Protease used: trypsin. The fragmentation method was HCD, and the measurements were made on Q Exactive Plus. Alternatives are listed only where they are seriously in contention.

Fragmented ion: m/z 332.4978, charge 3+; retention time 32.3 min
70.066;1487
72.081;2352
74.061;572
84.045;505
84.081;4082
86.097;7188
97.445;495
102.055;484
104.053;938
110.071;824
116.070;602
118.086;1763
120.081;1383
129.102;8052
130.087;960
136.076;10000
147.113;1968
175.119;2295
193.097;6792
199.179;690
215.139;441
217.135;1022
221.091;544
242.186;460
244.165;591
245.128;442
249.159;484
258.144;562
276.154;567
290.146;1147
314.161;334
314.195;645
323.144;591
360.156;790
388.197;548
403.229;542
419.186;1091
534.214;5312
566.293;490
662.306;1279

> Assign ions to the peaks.
y1 at 175.119; y2 at 290.146; y3 at 419.186; y4 at 534.214; y5 at 662.306; y6 2+ at 388.197; b2 at 221.091; y5-NH3 2+ at 323.144; a2 at 193.097; int. LK at 242.186; imm E-H2O at 84.045; imm K-NH3 at 84.081; imm L/I at 86.097; imm E at 102.055; imm Y at 136.076

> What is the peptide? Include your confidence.
GYLKDEDR
Match probability: 0.99